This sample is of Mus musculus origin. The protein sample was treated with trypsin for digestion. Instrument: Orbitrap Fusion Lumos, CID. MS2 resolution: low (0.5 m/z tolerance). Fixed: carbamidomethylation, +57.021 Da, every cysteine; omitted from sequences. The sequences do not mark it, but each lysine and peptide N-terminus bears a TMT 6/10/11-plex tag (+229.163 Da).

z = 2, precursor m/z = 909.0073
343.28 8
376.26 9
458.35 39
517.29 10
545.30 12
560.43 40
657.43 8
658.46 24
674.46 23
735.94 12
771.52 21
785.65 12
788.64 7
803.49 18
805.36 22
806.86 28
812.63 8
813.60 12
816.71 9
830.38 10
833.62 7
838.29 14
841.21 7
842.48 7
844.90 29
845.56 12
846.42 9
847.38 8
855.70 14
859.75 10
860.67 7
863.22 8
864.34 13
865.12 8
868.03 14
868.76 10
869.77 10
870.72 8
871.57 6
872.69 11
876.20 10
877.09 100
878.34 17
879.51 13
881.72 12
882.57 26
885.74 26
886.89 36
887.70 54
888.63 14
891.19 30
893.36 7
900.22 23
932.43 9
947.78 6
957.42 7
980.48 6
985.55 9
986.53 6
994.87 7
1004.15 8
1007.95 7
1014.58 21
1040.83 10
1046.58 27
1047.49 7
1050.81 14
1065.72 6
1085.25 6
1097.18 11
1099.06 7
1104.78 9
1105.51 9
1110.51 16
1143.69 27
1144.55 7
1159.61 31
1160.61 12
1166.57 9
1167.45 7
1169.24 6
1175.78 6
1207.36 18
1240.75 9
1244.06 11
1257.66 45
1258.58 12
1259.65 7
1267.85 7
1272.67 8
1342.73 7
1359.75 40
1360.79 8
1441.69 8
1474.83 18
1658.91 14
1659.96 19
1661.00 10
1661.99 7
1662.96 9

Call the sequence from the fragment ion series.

Given a precursor m/z of 909.0073 and a charge of 2+, the neutral mass equals 1816.000 Da.

With water plus a proton (19.018) as the starting point, the y ladder from the C-terminus reads:
y1 376.26: +357.24 = K(+229.16)
y3 560.43: +184.17 = a gap, perhaps A + L/I, or P + S
y4 674.46: +114.03 = N
y5 803.49: +129.03 = E
y6 932.43: +128.94 = E
y7 1046.58: +114.15 = N
y8 1159.61: +113.03 = L/I
y9 1272.67: +113.06 = L/I
y10 1359.75: +87.08 = S
y11 1474.83: +115.08 = D
The whole peptide (MH+) lies 342.18 above the last y ion, matching L/I with the terminal +229.16

b ladder (N-terminus first), start = proton (1.007):
b1 343.28: +342.27 = L/I with the terminal +229.16
b2 458.35: +115.07 = D
b3 545.30: +86.95 = S
b4 658.46: +113.16 = L/I
b5 771.52: +113.06 = L/I
b7 1014.58: +243.06 = a gap, perhaps D + Q, or E + N, or G + W, or R + S
b8 1143.69: +129.11 = E
b9 1257.66: +113.97 = N
b11 1441.69: +184.03 = a gap, perhaps A + L/I, or P + S
Gap from the last b ion to MH+ - H2O: 357.31 = K(+229.16)

Sequence with mass gaps: LDSLLNEEN<184.03>K. I and L are not distinguished.

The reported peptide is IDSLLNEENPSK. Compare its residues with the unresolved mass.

- PS: calculated 184.085, observed 184.03
The whole peptide comes to 1815.998 Da, against 1816.000 measured.

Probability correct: 0.99
Assignments: [(343.28, "b1"), (376.26, "y1"), (458.35, "b2"), (517.29, "a3"), (545.30, "b3"), (560.43, "y3"), (657.43, "y4-NH3"), (658.46, "b4"), (674.46, "y4"), (771.52, "b5"), (803.49, "y5"), (900.22, "precursor-H2O++"), (932.43, "y6"), (1014.58, "b7"), (1046.58, "y7"), (1047.49, "y7 M+1"), (1143.69, "b8"), (1144.55, "b8 M+1"), (1159.61, "y8"), (1160.61, "y8 M+1"), (1240.75, "b9-NH3"), (1257.66, "b9"), (1258.58, "b9 M+1"), (1272.67, "y9"), (1342.73, "y10-NH3"), (1359.75, "y10"), (1360.79, "y10 M+1"), (1441.69, "b11"), (1474.83, "y11")]